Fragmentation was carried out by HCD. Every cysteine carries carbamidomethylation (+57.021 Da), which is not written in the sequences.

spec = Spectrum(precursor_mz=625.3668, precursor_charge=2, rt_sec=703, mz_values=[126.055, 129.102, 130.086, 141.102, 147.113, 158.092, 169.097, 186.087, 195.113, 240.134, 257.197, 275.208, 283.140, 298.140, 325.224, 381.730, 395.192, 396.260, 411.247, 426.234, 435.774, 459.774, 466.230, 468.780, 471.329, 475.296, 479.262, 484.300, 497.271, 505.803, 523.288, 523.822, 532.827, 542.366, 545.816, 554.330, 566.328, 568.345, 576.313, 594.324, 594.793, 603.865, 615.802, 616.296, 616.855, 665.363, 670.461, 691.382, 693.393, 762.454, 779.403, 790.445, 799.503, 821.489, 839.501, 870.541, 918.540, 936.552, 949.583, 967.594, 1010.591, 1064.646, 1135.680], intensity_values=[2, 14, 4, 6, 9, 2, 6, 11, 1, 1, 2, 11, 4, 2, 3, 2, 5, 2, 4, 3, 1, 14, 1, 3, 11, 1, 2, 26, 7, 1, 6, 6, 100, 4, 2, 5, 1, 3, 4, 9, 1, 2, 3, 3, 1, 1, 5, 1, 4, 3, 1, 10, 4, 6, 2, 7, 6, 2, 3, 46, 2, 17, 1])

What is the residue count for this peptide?
12 amino acid residues.

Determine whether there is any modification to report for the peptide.
The answer is yes: carbamylation on the N-terminus.

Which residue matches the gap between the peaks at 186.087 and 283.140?
Delta = 97.053; match: proline (P) (residue mass 97.053).

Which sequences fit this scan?
(carb)-AAPPAEKAPVKK [0.99]

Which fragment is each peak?
532.827 is y10^2 | 967.594 is y9 | 484.300 is y9^2 | 1064.646 is y10 | 129.102 is y1-H2O | 275.208 is y2 | 186.087 is b2 | 471.329 is y4 | 147.113 is y1 | 594.324 is int PPAEKA | 870.541 is y8 | 497.271 is int PAEKA | 141.102 is int AP-CO | 523.288 is int PPAEK | 523.822 is y10-H2O^2 | 169.097 is int AP | 670.461 is y6 | 395.192 is int PPAE | 542.366 is y5 | 283.140 is b3 | 130.086 is y1-NH3 | 799.503 is y7 | 325.224 is int PVK | 426.234 is int PAEK | 568.345 is y11^2 | 949.583 is y9-H2O | 479.262 is b10-H2O^2 | 298.140 is int PAE | 396.260 is int KAPV | 158.092 is a2 | 257.197 is y2-H2O | 195.113 is int PP | 779.403 is b8 | 475.296 is y9-H2O^2 | 435.774 is y8^2 | 616.855 is precursor-NH3^2 | 1135.680 is y11

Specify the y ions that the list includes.
y1, y2, y4, y5, y6, y7, y8, y9, y10 and y11.

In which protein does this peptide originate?
Histone H1.2 (H1-2, P16403), residues 11 to 22.

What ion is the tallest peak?
The peak at m/z 532.827 is y10^2: the last 10 residues (PPAEKAPVKK), charge 2+.

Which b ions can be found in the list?
b2, b3 and b8.